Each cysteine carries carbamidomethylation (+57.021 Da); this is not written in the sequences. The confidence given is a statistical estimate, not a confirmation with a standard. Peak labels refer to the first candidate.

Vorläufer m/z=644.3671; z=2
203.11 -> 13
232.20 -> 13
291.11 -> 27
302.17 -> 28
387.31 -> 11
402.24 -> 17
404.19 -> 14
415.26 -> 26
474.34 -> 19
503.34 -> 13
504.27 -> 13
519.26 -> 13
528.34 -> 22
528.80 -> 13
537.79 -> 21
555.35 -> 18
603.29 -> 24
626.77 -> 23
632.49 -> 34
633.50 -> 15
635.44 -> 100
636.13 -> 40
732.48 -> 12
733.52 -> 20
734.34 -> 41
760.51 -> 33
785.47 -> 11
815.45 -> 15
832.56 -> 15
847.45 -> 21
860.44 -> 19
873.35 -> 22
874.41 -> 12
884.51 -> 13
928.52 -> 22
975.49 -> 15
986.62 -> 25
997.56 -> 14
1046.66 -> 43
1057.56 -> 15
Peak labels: 635.44 is p-18^2; 632.49 is y6; 760.51 is y7; 302.17 is b3; 291.11 is y3; 415.26 is b4; 986.62 is y9; 528.34 is b5; 633.50 is y6 iso1; 997.56 is b9; 404.19 is y4; 884.51 is b8; 203.11 is b2; 503.34 is y5; 785.47 is b7; 387.31 is a4 or y4-17
Assignment: MAVILQEVIGSK, 0.99
Mods: none; Share of listed intensity explained: 45%; Protein: Pyruvate phosphate dikinase AMP/ATP-binding domain-containing protein (AB1Y20_016563, A0AB34IA73); Precursor neutral mass: 1286.720 Da

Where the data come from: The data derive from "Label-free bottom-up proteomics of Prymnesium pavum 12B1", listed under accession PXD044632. Species: Prymnesium parvum. The protease here was trypsin. Peptides were fragmented with CID and the spectra were recorded on Orbitrap Fusion. Low-resolution MS/MS; allow 0.5 m/z on fragment masses.